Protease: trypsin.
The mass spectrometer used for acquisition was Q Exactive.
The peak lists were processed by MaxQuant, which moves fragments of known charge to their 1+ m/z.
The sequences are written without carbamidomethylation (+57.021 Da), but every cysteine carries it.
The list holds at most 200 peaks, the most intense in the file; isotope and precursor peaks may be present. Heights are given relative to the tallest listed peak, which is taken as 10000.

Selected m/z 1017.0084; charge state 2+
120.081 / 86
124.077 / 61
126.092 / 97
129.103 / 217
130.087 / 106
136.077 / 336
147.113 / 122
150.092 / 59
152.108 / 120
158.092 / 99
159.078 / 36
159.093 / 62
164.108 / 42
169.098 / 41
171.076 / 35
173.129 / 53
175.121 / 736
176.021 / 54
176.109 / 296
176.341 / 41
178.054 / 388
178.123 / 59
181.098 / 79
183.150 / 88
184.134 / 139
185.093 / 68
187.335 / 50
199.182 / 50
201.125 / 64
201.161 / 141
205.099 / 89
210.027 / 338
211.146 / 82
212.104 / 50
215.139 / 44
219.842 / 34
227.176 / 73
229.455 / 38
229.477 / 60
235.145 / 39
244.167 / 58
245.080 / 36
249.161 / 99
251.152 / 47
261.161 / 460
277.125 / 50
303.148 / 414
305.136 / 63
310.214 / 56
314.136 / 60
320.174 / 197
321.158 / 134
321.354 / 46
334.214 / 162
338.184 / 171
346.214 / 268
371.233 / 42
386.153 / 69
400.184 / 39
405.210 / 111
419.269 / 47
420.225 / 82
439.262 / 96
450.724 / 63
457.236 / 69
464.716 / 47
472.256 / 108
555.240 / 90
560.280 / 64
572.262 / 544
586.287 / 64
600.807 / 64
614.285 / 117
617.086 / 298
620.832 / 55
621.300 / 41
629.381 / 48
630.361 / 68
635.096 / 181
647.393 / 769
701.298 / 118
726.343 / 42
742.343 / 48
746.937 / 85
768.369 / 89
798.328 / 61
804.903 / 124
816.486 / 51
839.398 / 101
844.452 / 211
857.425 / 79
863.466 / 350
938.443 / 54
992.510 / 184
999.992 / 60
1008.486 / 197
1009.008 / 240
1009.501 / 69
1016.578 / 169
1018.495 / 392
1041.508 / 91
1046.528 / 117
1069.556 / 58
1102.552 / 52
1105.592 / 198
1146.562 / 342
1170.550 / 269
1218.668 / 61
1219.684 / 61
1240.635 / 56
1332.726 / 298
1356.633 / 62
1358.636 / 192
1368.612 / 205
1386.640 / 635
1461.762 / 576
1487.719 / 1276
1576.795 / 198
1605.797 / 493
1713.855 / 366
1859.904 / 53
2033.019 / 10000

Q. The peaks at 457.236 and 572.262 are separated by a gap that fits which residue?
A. A difference of 115.026 is observed; it matches aspartate (D), residue mass 115.027.

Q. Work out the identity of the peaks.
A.
ion	m/z
imm. Y	136.077
y1-NH3	158.092
y1	175.121
b2-NH3	303.148
int. PIV	310.214
int. SEP	314.136
b2	320.174
y2-NH3	321.158
y2	338.184
y3-NH3	420.225
b3	457.236
b4-NH3	555.240
b4	572.262
y5-NH3	630.361
y5	647.393
b5	701.298
b12^2	742.343
b6-NH3	798.328
y14^2	857.425
y7	863.466
y8	992.510
b8	1041.508
y9	1105.592
b9	1170.550
y10	1218.668
y11	1332.726
a11	1358.636
b11-H2O	1368.612
b11	1386.640
y12	1461.762
y13	1576.795
y14	1713.855
p	2033.019

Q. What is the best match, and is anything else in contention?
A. YRHDENILESEPIVYR
Estimated probability: 0.99

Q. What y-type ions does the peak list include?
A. y1, y2, y5, y7, y8, y9, y10, y11, y12, y13 and y14.

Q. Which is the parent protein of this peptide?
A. Enhancer of mRNA-decapping protein 3 (EDC3, Q96F86), residues 244 to 259.

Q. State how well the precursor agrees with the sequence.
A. Error +0.4 ppm vs. calculated m/z 1017.0080.